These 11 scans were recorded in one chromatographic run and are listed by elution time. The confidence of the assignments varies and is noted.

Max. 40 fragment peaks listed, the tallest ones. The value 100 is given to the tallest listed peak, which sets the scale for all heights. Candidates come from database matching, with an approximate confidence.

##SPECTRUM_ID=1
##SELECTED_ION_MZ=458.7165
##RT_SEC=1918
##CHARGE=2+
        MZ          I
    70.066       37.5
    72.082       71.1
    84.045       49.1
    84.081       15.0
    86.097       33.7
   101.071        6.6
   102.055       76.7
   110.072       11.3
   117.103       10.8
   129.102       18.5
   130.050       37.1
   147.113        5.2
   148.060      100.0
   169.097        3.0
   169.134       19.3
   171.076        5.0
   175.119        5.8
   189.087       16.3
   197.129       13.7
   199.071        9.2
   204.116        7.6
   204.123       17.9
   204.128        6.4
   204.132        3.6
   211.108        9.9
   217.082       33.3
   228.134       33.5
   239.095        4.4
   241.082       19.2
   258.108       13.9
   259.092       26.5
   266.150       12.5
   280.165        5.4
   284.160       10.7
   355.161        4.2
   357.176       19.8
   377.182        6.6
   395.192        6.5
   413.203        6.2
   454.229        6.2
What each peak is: none
Matches: no reliable match

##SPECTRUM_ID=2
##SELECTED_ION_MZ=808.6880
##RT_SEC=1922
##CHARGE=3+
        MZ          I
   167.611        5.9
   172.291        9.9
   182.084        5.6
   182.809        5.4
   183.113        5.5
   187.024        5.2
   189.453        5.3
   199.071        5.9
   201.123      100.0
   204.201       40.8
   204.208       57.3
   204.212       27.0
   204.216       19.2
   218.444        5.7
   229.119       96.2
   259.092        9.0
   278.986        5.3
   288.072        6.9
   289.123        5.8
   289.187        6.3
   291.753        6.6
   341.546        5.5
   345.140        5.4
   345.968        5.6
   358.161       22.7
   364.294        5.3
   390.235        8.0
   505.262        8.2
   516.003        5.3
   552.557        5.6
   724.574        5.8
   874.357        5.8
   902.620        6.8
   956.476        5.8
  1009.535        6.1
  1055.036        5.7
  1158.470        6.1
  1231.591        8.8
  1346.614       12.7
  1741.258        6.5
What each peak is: a2 = 201.12; b2 = 229.12; internal EE = 259.09; y3 = 289.19; b3 = 358.16; y4 = 390.24; y5 = 505.26; y9 = 956.48; y12 = 1231.59; y13 = 1346.61
Matches:
1. VEESSNGM(ox)EVDSSTTNHVDTAAK [fairly high, 90%]

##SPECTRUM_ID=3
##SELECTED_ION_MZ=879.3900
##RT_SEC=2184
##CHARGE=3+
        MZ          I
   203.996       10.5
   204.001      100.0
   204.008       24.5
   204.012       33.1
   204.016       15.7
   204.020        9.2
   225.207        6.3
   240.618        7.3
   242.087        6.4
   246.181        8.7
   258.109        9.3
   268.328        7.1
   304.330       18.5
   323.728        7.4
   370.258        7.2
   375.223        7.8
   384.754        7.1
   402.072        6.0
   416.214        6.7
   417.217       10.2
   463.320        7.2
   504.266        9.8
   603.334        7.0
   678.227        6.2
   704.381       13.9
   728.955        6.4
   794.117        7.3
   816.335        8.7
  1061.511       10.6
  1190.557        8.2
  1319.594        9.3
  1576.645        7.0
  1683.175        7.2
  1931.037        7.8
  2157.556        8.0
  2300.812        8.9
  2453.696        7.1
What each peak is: y2 = 246.18; y3 = 375.22; y4 = 504.27; y5 = 603.33; y6 = 704.38; b7 = 816.34; y9 = 1061.51; y10 = 1190.56; y11 = 1319.59
Matches:
1. GDKEQEEANSTQEEDNQTVEEVK [fairly high, 90%]

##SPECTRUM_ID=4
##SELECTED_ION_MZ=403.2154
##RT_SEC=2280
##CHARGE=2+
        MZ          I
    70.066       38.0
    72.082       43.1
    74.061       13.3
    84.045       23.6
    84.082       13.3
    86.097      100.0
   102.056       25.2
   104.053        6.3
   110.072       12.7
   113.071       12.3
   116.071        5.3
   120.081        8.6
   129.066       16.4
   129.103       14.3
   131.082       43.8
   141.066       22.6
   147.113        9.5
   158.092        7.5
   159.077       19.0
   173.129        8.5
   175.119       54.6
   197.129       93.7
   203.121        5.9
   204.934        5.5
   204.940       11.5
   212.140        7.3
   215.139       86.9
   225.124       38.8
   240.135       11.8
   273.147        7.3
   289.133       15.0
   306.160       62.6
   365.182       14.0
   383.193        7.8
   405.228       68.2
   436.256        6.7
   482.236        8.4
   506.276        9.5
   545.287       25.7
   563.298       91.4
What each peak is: immonium V = 72.08; immonium T = 74.06; immonium E-H2O = 84.05; immonium L/I = 86.10; a1 = 102.06; immonium M = 104.05; internal GT-CO = 131.08; internal GT-H2O = 141.07; y1-NH3 = 158.09; internal GT = 159.08; y1 = 175.12; a2 = 215.14; b2-H2O = 225.12; y5-H2O^2+ = 273.15; y2-NH3 = 289.13; y2 = 306.16; b4-H2O = 383.19; y3 = 405.23; y4 = 506.28; y5-H2O = 545.29; y5 = 563.30
Matches:
1. ELGTVMR [fairly high, 95%]

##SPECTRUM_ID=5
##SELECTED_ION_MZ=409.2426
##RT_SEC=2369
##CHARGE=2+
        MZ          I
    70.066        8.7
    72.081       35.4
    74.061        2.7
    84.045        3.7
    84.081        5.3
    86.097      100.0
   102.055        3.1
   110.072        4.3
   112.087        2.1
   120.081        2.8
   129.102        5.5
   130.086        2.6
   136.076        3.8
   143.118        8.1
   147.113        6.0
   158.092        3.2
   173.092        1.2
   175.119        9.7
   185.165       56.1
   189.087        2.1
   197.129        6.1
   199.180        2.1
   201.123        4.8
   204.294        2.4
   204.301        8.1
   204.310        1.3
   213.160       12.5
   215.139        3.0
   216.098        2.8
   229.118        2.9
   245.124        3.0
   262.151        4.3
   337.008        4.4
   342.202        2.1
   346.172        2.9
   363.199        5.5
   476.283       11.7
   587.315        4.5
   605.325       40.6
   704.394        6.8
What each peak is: immonium V = 72.08; immonium T = 74.06; immonium E-H2O = 84.05; immonium L/I = 86.10; immonium E = 102.06; immonium R-NH3 = 112.09; y1-NH3 = 158.09; y1 = 175.12; a2 = 185.17; internal TS = 189.09; internal LT-H2O = 197.13; internal VE-CO = 201.12; b2 = 213.16; internal LT = 215.14; internal VE = 229.12; y2-NH3 = 245.12; y2 = 262.15; b3 = 342.20; y3-NH3 = 346.17; y3 = 363.20; y4 = 476.28; y5-H2O = 587.32; y5 = 605.33; y6 = 704.39
Matches:
1. LVELTSR [high, 98%]

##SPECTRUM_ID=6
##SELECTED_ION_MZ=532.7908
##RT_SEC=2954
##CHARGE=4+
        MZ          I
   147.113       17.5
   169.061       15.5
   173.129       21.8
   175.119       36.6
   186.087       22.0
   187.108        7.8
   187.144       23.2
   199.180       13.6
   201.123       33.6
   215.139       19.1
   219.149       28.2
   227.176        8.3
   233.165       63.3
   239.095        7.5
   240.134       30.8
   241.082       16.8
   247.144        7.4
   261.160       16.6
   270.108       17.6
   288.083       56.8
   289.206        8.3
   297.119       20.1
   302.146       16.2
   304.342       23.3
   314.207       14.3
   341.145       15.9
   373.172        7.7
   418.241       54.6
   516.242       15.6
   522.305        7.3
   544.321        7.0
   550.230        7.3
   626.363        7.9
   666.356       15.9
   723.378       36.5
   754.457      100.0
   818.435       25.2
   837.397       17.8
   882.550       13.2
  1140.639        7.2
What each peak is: y1 = 147.11; y2-NH3 = 187.11; a2 = 233.17; b2 = 261.16; y5 = 544.32; y7 = 754.46; y8 = 882.55; y10 = 1140.64
Matches:
1. FLQGQEATIEEKPLSRPGK [fairly high, 90%]

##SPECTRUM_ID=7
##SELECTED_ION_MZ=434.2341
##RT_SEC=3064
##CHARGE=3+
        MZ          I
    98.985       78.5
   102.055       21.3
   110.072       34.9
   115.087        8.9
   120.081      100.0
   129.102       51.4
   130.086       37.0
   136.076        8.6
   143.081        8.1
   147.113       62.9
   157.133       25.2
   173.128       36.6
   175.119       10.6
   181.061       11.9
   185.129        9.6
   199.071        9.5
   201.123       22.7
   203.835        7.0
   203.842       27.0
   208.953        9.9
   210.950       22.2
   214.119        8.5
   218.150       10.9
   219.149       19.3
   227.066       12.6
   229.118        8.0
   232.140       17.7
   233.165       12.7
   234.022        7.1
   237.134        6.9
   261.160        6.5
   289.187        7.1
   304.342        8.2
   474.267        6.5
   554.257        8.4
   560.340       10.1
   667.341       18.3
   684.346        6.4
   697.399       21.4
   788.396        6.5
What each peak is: a1 = 102.06; immonium H = 110.07; immonium F = 120.08; y1-H2O = 129.10; y1-NH3 = 130.09; y1 = 147.11; b2-H2O = 227.07; y5 = 560.34; y6 = 697.40
Matches:
1. EDIFVHQTAIK [medium, 75%]
2. something else [very low, 25%]

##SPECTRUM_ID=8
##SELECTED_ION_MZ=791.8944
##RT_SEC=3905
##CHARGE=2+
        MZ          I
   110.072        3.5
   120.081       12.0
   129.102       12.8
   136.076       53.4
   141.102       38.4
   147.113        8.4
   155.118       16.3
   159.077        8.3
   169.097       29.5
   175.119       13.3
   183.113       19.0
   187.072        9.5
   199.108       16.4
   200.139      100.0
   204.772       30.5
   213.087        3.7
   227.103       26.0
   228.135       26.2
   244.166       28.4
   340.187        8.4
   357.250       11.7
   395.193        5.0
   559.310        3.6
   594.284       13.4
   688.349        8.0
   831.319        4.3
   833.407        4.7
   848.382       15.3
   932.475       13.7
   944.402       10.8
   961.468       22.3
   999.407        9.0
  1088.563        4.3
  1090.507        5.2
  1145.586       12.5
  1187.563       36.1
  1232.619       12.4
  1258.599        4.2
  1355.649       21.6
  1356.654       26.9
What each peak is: none
Matches: unknown

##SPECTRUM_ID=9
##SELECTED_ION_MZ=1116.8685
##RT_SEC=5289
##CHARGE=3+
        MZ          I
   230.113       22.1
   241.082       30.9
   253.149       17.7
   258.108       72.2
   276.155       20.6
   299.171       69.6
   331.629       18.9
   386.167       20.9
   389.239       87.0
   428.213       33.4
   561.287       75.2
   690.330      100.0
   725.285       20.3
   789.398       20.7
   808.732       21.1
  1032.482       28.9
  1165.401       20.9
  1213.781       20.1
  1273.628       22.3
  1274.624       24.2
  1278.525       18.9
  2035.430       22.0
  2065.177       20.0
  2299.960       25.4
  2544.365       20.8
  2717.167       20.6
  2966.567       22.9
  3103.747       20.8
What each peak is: internal QE-CO = 230.11; internal QE = 258.11; y2 = 276.16; b3 = 299.17; internal QEQ = 386.17; y3 = 389.24; b4 = 428.21; y5 = 561.29; y6 = 690.33; y7 = 789.40; y9 = 1032.48; y11 = 1273.63; y11 isotope = 1274.62
Matches:
1. AVQEQNNQLAIELDHEQDQLDQVEGDLEK [fairly high, 90%]

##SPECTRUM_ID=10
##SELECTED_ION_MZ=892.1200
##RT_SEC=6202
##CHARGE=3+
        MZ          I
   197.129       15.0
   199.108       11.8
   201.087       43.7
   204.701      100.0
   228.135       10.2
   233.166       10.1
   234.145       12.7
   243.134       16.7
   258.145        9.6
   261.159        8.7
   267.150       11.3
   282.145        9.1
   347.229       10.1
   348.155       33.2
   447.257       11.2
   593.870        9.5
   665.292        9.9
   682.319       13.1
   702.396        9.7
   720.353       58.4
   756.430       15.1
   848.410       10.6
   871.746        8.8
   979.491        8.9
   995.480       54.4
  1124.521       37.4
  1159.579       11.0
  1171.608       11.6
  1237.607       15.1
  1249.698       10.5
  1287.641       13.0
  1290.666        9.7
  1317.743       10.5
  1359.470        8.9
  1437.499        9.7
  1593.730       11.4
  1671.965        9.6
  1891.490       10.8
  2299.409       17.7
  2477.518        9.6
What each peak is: internal SGL = 258.15; y4 = 447.26; b6-NH3 = 665.29; b6 = 682.32; y7 = 720.35; y8 = 848.41; b9 = 979.49; y9 = 995.48; y10 = 1124.52; b11-H2O = 1159.58; y11 = 1237.61; b12 = 1290.67
Matches:
1. FSGLNYPVTPTLFLEFQGSENSVK [fairly high, 90%]

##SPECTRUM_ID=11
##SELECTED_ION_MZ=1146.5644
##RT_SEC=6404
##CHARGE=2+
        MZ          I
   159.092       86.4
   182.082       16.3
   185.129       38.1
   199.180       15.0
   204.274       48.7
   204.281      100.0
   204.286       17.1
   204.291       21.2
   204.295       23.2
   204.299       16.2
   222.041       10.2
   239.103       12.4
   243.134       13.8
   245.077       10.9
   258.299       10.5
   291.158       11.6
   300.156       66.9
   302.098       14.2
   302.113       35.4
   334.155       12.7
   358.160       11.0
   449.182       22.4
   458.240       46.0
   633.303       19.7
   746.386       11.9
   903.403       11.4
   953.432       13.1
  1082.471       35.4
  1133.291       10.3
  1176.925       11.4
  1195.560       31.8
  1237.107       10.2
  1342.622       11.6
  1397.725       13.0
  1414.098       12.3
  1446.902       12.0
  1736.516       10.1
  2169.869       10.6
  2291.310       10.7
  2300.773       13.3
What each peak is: none
Matches: unknown

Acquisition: Cleavage enzyme: trypsin. Mass spectrometer: Q Exactive.